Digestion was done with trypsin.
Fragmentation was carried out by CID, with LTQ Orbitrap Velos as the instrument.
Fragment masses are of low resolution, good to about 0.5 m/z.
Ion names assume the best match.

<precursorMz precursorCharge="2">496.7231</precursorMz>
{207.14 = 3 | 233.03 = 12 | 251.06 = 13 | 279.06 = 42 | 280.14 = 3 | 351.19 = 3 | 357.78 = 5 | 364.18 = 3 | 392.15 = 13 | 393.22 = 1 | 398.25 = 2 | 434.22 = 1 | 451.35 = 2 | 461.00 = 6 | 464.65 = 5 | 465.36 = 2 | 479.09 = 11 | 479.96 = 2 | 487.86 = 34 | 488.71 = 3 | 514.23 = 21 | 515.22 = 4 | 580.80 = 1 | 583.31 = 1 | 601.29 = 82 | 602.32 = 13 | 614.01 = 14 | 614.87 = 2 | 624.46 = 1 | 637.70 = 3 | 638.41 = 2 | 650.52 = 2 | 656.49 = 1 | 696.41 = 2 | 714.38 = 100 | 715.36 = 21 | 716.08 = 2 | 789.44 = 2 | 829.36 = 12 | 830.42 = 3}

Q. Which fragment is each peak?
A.
351.19 y3 +M[Oxidation]GK
514.23 y4 +Y
601.29 y5 +S
714.38 y6 +I
357.78 y6(2+)
829.36 y7 +D
279.06 b2 +YD
392.15 b3 +I
479.09 b4 +S
789.44 b6 +YM[Oxidation]
251.06 a2
364.18 a3
487.86 precursor-H2O(2+)
393.22 b3 M+1
479.96 b4 M+1
515.22 y4 M+1
602.32 y5 M+1
715.36 y6 M+1
830.42 y7 M+1

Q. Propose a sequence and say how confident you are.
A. YDISYM[Oxidation]GK - 0.99

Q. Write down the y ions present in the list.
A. y3, y4, y5, y6 and y7.